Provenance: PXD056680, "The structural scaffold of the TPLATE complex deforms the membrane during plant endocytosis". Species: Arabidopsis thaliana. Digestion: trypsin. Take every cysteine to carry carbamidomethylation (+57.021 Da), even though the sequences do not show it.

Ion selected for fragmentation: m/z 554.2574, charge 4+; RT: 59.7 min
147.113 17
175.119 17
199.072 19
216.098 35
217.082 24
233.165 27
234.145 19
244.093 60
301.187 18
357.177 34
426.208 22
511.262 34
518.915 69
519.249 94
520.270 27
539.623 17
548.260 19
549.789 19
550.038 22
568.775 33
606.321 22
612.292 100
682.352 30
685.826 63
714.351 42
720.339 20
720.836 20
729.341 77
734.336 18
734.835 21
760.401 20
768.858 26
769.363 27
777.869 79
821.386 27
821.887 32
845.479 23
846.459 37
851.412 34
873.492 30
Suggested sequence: NELSESPSFSDGLHSSEHVR
Reliability: 99%
Elemental formula: C92H140N28O36 | Cleavages seen: 12 of 19 | Residues the ladder does not order: N1-E2, S4-E5, G12-L13, S15-V19
Labelled peaks: y11^2+ = 612.292 | y14^3+ M+1 = 519.249 | y14^2+ = 777.869 | y13^2+ = 729.341 | y14^3+ = 518.915 | y12^2+ = 685.826 | b2 = 244.093 | y6 = 714.351 | a2 = 216.098 | b3 = 357.177 | y7 = 851.412 | y9^2+ = 511.262 | y10^2+ = 568.775 | y15^2+ M+1 = 821.887 | y14-H2O^2+ M+1 = 769.363 | y15^2+ = 821.386 | y14-H2O^2+ = 768.858 | int SE = 217.082 | y7^2+ = 426.208 | y13-H2O^2+ M+1 = 720.836 | y13-H2O^2+ = 720.339 | int SE-H2O = 199.072 | y1 = 175.119